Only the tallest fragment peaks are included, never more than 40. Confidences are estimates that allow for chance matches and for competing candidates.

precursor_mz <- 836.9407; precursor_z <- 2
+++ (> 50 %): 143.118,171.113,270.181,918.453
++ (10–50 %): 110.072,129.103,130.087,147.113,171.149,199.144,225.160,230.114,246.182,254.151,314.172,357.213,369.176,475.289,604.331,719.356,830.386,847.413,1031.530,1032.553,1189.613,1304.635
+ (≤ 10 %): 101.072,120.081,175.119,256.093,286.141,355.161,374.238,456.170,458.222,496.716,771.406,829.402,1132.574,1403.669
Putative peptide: GIVVDGTLAQDETQVK (99%)
Mods: none
Theoretical neutral mass: 1671.8679 Da
Explained intensity: 82%
From protein: D-lactate dehydrogenase (cytochrome) (NCU06441, Q7RYX6)
Residues: 389-404
Measured neutral mass: 1671.867 Da
Order taken from the database: G1-I2
Annotation: 101.072 [immonium Q], 129.103 [y1-18], 130.087 [y1-17], 143.118 [a2], 147.113 [y1], 171.113 [b2], 171.149 [internal VV-28], 199.144 [internal VV], 230.114 [internal TQ], 246.182 [y2], 270.181 [b3], 314.172 [internal VVD], 357.213 [y3-17], 374.238 [y3], 458.222 [internal ETQV], 475.289 [y4], 604.331 [y5], 719.356 [y6], 829.402 [y7-18], 830.386 [y7-17], 847.413 [y7], 918.453 [y8], 1031.530 [y9], 1132.574 [y10], 1189.613 [y11], 1304.635 [y12]

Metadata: organism=Neurospora crassa. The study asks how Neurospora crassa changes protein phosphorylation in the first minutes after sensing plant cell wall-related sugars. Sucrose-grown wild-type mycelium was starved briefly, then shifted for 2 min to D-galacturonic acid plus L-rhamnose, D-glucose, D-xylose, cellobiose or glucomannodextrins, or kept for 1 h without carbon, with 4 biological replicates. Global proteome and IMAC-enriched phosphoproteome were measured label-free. The proteins had been digested by trypsin. Instrument | Q Exactive.